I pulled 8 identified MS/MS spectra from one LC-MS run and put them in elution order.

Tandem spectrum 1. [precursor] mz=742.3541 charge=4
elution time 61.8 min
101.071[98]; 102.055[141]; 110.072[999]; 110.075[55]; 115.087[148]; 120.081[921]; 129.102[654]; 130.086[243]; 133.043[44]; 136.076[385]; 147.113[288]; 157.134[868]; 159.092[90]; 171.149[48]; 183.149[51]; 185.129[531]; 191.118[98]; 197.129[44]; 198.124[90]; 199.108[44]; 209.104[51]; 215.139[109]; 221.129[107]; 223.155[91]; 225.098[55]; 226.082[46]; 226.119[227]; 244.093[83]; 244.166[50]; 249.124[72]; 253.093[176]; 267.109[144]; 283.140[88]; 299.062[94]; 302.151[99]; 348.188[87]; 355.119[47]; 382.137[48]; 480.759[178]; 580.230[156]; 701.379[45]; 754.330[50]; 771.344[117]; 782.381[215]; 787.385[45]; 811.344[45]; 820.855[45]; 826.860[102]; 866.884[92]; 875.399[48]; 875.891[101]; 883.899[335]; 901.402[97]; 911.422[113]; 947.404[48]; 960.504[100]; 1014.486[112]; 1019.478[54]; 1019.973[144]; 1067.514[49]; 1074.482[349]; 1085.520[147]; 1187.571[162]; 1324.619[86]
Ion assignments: 101.07 is imm. Q | 102.06 is imm. E | 110.07 is imm. H | 120.08 is imm. F | 129.10 is y1-H2O | 130.09 is y1-NH3 | 133.04 is imm. C(cam) | 136.08 is imm. Y | 147.11 is y1 | 157.13 is a2 | 185.13 is b2 | 197.13 is internal TL-H2O | 198.12 is internal PQ-CO | 215.14 is internal TL | 221.13 is internal FT-CO | 225.10 is internal DH-CO | 226.12 is internal PQ | 249.12 is internal FT | 253.09 is internal DH | 267.11 is internal HE | 283.14 is internal PQG | 348.19 is y3 | 355.12 is internal GC(cam)H | 382.14 is internal DHE | 580.23 is internal PQGC(cam)H | 771.34 is y12^2 | 782.38 is y6 | 826.86 is y13-NH3^2 | 883.90 is y14^2 | 911.42 is y7 | 1019.48 is y17^2 | 1019.97 is y17^2 M+1 | 1067.51 is b10-H2O | 1074.48 is y8 | 1085.52 is b10 | 1187.57 is y9 | 1324.62 is y10
Peptide call: LAFTLDHETGLPQGC(cam)HIYEYRDSNK as its M+2 isotope (near certain)
Molecular formula: C130H194N36O42S
Organism: Mus musculus
Order not fixed by the main ion series: L1-A2, F3-E8, T9-G10, P12-Q13, G14-C15, Y20-D22, S23-N24

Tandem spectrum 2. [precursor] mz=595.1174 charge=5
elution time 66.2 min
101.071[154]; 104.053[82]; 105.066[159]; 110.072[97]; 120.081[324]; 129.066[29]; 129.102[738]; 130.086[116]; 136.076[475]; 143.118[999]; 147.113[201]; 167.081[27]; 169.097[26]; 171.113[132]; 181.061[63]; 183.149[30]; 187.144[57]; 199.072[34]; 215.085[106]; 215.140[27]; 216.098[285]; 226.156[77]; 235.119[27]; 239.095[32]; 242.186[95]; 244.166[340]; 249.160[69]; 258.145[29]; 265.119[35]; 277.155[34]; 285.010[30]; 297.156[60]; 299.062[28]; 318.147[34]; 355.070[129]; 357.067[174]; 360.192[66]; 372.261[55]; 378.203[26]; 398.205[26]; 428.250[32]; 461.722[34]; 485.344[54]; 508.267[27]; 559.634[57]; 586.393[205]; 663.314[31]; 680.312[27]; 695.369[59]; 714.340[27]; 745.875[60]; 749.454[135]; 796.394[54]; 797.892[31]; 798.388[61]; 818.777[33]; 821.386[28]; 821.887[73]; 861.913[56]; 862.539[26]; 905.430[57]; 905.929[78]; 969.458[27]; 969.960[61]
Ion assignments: 101.07 is imm. Q | 104.05 is imm. M | 110.07 is imm. H | 129.10 is y1-H2O | 130.09 is y1-NH3 | 136.08 is imm. Y | 143.12 is a2 | 147.11 is y1 | 169.10 is internal PA | 171.11 is b2 | 187.14 is internal TL-CO | 215.14 is internal TL | 216.10 is internal SQ | 226.16 is y2-H2O | 235.12 is internal PH | 242.19 is internal LK | 244.17 is y2 | 249.16 is internal LY-CO | 258.15 is b3 | 265.12 is internal YT | 277.16 is internal LY | 297.16 is internal PAQ | 360.19 is internal LYT-H2O | 372.26 is y3 | 378.20 is internal LYT | 398.21 is internal QTPA | 485.34 is y4 | 586.39 is y5 | 749.45 is y6 | 862.54 is y7
Peptide call: GISQMPLRYGMNPHQTPAQLYTLKPK as its M+2 isotope (very likely)
Molecular formula: C133H213N37O36S2
Organism: Mus musculus
Order not fixed by the main ion series: G1-I2, Q4-Q19

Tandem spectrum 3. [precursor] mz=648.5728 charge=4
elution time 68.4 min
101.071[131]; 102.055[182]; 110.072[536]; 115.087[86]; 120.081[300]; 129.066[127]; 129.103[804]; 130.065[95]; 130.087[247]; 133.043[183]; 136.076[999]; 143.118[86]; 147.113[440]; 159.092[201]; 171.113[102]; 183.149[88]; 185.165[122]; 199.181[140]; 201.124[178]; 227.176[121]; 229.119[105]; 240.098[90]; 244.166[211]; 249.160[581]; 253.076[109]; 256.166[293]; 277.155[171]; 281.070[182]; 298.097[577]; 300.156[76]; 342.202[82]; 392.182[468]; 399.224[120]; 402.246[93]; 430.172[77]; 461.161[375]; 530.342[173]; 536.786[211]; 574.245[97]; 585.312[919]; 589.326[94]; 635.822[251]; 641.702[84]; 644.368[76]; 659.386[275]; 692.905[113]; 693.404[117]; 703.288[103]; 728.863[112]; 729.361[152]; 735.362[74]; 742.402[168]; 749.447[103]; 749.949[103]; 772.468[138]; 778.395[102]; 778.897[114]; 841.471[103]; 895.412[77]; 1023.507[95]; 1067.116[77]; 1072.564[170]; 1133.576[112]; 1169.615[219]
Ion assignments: 101.07 is imm. Q | 102.06 is imm. E | 110.07 is imm. H | 129.10 is y1-H2O | 130.09 is y1-NH3 | 133.04 is a1 | 136.08 is imm. Y | 147.11 is y1 | 298.10 is b2 | 461.16 is b3 | 530.34 is y4 | 574.25 is b4 | 659.39 is y5 | 692.91 is y11^2 | 693.40 is y11^2 M+1 | 703.29 is b5 | 749.45 is y12^2 | 749.95 is y12^2 M+1 | 772.47 is y6
Peptide call: C(cam)HYIEDNC(cam)LQRLSQLENLRK as its M+2 isotope (very likely)
Molecular formula: C108H177N35O35S2
Organism: Mus musculus
Order not fixed by the main ion series: C1-H2, D6-C8, Q10-Q14, N17-R19

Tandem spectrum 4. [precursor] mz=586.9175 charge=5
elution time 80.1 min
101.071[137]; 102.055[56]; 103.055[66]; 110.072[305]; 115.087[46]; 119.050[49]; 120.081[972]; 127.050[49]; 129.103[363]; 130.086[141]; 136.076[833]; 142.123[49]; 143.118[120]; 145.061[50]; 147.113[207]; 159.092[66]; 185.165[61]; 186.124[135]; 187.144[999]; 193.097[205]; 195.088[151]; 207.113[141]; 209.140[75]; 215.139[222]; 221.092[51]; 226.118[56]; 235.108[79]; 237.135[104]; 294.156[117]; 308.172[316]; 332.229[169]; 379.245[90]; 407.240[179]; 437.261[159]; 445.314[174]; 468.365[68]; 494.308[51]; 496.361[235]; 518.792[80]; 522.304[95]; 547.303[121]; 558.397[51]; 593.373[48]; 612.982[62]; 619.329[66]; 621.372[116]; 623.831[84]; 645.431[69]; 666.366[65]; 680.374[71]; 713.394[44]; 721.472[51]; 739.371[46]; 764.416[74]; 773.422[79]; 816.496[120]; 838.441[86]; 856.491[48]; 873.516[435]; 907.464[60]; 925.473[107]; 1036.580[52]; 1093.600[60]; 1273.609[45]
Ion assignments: 101.07 is imm. Q | 102.06 is imm. E | 110.07 is imm. H | 120.08 is imm. F | 127.05 is internal GS-H2O | 129.10 is y1-H2O | 130.09 is y1-NH3 | 136.08 is imm. Y | 145.06 is internal GS | 147.11 is y1 | 186.12 is internal GK | 187.14 is a2 | 193.10 is internal GY-CO | 195.09 is internal GH | 207.11 is internal SF-CO | 209.14 is internal HV-CO | 215.14 is b2 | 221.09 is internal GY | 235.11 is internal SF | 237.14 is internal HV | 294.16 is internal GHV | 308.17 is internal IGH | 332.23 is y3 | 407.24 is internal IGHV | 437.26 is y9^2 | 445.31 is y4 | 494.31 is a5 | 518.79 is y10^2 | 522.30 is b5 | 547.30 is y11^2 | 558.40 is y5 | 593.37 is a6 | 619.33 is y13^2 | 621.37 is b6 | 623.83 is b11^2 | 645.43 is y6 | 680.37 is b12^2 | 739.37 is internal PDQREI | 764.42 is b14-H2O^2 | 773.42 is b14^2 | 816.50 is y8 | 838.44 is b15-NH3^2 | 856.49 is y9-NH3 | 873.52 is y9 | 1036.58 is y10 | 1093.60 is y11
Peptide call: TLIGHVPDQREIVSFGSGYGGNSLLGKK as its M+1 isotope (near certain)
Molecular formula: C130H209N37O40
Organism: Mus musculus
Order not fixed by the main ion series: T1-L2, I3-H5, P7-E11, V13-S14, G16-S17, G21-N22, G26-K27

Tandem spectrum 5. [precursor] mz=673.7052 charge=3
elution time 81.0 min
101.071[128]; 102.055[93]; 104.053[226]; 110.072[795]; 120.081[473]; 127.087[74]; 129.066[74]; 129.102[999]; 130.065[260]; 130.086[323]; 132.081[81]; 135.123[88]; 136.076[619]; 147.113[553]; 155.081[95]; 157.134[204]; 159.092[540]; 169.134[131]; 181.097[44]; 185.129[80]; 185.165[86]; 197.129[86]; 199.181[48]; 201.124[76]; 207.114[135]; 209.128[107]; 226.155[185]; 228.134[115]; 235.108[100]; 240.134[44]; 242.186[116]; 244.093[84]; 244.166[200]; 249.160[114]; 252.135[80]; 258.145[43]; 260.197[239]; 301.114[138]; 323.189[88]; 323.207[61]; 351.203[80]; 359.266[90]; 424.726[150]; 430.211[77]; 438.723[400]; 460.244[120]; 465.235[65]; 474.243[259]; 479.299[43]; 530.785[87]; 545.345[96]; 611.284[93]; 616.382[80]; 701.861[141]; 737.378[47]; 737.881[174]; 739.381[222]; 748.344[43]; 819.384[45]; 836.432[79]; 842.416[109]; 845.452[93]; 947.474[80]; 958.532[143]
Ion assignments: 102.06 is imm. E | 104.05 is imm. M | 110.07 is imm. H | 127.09 is internal PG-CO | 129.10 is y1-H2O | 130.09 is y1-NH3 | 147.11 is y1 | 155.08 is internal PG | 157.13 is internal AL-CO | 159.09 is imm. W | 169.13 is internal PV-CO | 185.13 is internal AL | 197.13 is internal PV | 209.13 is b2-NH3 | 226.16 is b2 | 228.13 is internal LN | 242.19 is y2-H2O | 252.14 is internal PGP | 260.20 is y2 | 301.11 is internal NDA | 351.20 is internal PGPV | 359.27 is y3 | 430.21 is b8-NH3^2 | 438.72 is b8^2 | 465.24 is b9-H2O^2 | 474.24 is b9^2 | 479.30 is b5 | 530.79 is b10^2 | 545.35 is y4 | 611.28 is internal PGPVME | 616.38 is y5 | 701.86 is b13^2 | 737.38 is b14^2 | 737.88 is b14^2 M+1 | 739.38 is b7 | 845.45 is y7 | 947.47 is b9 | 958.53 is y8
Peptide call: KPGPVMEHALLNDAWVLK as its M+1 isotope (near certain)
Molecular formula: C93H148N24O24S
Organism: Mus musculus
Order not fixed by the main ion series: K1-P2, G3-V5, M6-E7, N12-D13

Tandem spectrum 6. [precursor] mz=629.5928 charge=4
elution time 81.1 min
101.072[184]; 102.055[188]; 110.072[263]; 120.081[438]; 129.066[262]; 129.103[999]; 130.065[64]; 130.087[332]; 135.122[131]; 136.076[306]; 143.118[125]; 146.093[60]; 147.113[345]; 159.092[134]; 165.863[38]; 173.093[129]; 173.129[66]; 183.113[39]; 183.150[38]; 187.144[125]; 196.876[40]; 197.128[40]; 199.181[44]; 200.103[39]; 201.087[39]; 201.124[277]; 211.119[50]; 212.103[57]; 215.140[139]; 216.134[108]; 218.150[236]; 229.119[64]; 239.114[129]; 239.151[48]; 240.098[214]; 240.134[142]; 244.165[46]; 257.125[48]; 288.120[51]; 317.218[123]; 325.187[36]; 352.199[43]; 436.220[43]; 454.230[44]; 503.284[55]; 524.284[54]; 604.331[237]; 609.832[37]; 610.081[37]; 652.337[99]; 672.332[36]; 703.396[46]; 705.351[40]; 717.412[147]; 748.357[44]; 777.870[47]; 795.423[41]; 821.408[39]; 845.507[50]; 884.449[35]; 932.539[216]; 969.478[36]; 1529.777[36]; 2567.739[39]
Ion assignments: 101.07 is a1 | 102.06 is imm. E | 129.10 is y1-H2O | 130.09 is y1-NH3 | 147.11 is y1 | 201.12 is y2-NH3 | 218.15 is y2 | 239.11 is b2-H2O | 240.10 is b2-NH3 | 257.13 is b2 | 288.12 is internal TGE | 317.22 is y3 | 352.20 is b3-H2O | 454.23 is b4-NH3 | 503.28 is y5 | 524.28 is b5-H2O | 604.33 is y6 | 652.34 is b6-H2O | 717.41 is y7 | 845.51 is y8 | 932.54 is y9
Peptide call: QQITAQKQDLEAEVSKLTGEVAK as its M+1 isotope (very likely)
Molecular formula: C107H184N30O39
Organism: Mus musculus
Order not fixed by the main ion series: I3-V14, G19-E20

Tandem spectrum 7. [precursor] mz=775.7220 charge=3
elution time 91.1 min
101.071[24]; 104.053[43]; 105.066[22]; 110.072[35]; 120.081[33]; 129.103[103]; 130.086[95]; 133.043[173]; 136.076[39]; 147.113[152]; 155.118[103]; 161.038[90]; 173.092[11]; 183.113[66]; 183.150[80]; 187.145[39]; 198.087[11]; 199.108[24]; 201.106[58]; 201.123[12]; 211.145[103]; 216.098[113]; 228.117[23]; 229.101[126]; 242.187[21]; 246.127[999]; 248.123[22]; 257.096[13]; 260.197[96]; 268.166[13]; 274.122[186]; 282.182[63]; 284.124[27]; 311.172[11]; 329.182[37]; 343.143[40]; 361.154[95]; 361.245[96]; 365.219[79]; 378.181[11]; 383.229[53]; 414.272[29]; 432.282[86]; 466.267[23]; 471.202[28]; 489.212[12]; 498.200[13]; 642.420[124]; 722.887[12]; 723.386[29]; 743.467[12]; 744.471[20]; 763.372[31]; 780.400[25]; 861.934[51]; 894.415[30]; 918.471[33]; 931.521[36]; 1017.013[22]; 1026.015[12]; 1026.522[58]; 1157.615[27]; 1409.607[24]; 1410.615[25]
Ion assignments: 101.07 is imm. Q | 104.05 is imm. M | 129.10 is y1-H2O | 130.09 is y1-NH3 | 133.04 is a1 | 136.08 is imm. Y | 147.11 is y1 | 173.09 is internal AT | 183.11 is internal LS-H2O | 183.15 is internal PL-CO | 198.09 is internal SQ-H2O | 199.11 is internal TP | 201.11 is internal MP-CO | 201.12 is internal LS | 211.15 is internal PL | 216.10 is internal SQ | 229.10 is internal MP | 242.19 is y2-H2O | 246.13 is a2 | 260.20 is y2 | 274.12 is b2 | 282.18 is internal PLA | 284.12 is internal PEG | 311.17 is internal LSQ-H2O | 329.18 is internal LSQ | 343.14 is b3-H2O | 361.15 is b3 | 361.25 is y3 | 383.23 is internal TPLA | 414.27 is y4-H2O | 432.28 is y4 | 466.27 is y9^2 | 471.20 is b4-H2O | 489.21 is b4 | 642.42 is y6 | 722.89 is y13^2 | 723.39 is y13^2 M+1 | 743.47 is y7 | 744.47 is y7 M+1 | 780.40 is y14^2 | 861.93 is y15^2 | 918.47 is y16^2 | 931.52 is y9 | 1017.01 is y18-H2O^2 | 1026.02 is y18^2 | 1026.52 is y18^2 M+1 | 1157.62 is y11
Peptide call: C(cam)LSQLYDRMPEGMTPLATLK as its M+1 isotope (near certain)
Molecular formula: C100H166N26O31S3
Organism: Mus musculus
Order not fixed by the main ion series: C1-L2, R8-M9, P10-E11, G12-M13, P15-L16

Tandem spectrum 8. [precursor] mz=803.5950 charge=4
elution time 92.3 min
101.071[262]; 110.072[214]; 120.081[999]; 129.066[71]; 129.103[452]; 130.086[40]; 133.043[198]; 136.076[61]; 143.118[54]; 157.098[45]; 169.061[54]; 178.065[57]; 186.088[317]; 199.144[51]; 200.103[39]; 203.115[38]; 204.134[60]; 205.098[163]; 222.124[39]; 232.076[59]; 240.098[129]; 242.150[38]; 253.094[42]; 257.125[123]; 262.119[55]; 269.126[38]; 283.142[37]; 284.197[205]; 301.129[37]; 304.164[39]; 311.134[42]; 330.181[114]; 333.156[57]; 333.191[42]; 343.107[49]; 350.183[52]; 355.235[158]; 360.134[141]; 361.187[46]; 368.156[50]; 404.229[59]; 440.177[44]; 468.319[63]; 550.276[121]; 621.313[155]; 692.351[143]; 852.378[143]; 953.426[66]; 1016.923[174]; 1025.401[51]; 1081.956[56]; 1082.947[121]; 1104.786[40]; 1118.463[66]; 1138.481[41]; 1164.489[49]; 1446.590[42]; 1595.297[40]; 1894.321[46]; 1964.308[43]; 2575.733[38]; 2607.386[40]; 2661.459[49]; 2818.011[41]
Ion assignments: 101.07 is imm. Q | 110.07 is imm. H | 120.08 is imm. F | 129.07 is internal GA | 129.10 is a2 | 130.09 is y1-NH3 | 133.04 is imm. C(cam) | 136.08 is imm. Y | 157.10 is b2 | 186.09 is internal GQ | 200.10 is internal QA | 205.10 is internal FG | 232.08 is internal AC(cam) | 253.09 is internal HD | 257.13 is internal AGQ | 301.13 is internal YH | 304.16 is b3 | 333.16 is internal FGAG | 333.19 is a4 | 360.13 is internal QAC(cam) | 361.19 is b4 | 550.28 is y4 | 621.31 is y5 | 692.35 is y6 | 852.38 is y7 | 953.43 is y8 | 1081.96 is y18^2 | 1446.59 is y12
Peptide call: GVFGAGQAC(cam)QAMGDLYHDAC(cam)FTC(cam)AAC(cam)SRK as its M+2 isotope (very likely)
Molecular formula: C132H201N41O43S5
Organism: Mus musculus
Order not fixed by the main ion series: G1-V2, A5-A11, M12-H17, D18-F21, C26-K29

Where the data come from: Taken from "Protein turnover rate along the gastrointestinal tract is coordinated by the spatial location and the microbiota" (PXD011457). The sample derives from Mus musculus. Cleaved with trypsin. Peptide fragmentation: HCD.